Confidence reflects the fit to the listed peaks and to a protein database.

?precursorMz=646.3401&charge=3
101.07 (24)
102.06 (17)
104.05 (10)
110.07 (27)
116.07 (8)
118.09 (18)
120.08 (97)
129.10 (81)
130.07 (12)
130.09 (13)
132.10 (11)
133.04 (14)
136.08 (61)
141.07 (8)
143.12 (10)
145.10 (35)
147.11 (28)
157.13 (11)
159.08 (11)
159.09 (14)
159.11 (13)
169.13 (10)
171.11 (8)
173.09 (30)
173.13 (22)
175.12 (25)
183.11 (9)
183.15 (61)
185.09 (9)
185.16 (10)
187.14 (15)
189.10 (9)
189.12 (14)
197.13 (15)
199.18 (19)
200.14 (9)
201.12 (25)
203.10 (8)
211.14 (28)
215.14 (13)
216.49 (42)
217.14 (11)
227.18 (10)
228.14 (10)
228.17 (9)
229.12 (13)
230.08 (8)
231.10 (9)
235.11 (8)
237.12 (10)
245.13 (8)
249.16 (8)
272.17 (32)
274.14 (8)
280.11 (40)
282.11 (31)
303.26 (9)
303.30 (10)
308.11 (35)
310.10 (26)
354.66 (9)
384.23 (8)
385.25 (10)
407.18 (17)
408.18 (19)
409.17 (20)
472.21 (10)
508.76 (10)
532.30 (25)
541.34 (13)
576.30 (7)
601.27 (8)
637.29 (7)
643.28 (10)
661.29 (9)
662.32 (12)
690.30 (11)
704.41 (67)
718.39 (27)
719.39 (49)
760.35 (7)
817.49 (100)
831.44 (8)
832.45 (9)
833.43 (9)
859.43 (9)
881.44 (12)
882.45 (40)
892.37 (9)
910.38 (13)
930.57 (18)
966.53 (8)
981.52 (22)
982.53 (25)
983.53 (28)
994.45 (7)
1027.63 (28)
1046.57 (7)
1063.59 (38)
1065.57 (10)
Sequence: TATESFASDPILYRPVAV
Assignment confidence: near certain
Molecular formula: C88H137N21O28 | Cleavages seen: 11 of 17 | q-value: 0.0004 | Protein: Pyruvate kinase PKM (PKM, P14618) | Protein positions: 93-110 | Organism: Homo sapiens | Precursor neutral mass: 1935.998 Da
Explained peaks:
* 118.09 = y1 +V
* 189.12 = y2 +A
* 385.25 = y4 +PV
* 541.34 = y5 +R
* 704.41 = y6 +Y
* 817.49 = y7 +L
* 930.57 = y8 +I
* 1027.63 = y9 +P
* 832.45 = y15^2+
* 173.09 = b2 +TA
* 274.14 = b3 +T
* 637.29 = b6 +ESF
* 910.38 = b9 +ASD
* 171.11 = y2-H2O
* 472.21 = b5-H2O
* 690.30 = b7-H2O
* 892.37 = b9-H2O
* 145.10 = a2
* 102.06 = imm(E)
* 120.08 = imm(F)
* 136.08 = imm(Y)

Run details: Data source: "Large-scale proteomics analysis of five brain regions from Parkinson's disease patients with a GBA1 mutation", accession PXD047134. Organism(s): Homo sapiens. Tissue lysed in 5% SDS, S-Trap digestion with trypsin, nanoUPLC C18 (T3 HSS) 150 min gradient, Q Exactive HFX, data-dependent acquisition Top20. Experimental condition: material: brain tissue; clinical group: idiopathic Parkinson's disease. Protease used: trypsin. Dissociation method: HCD.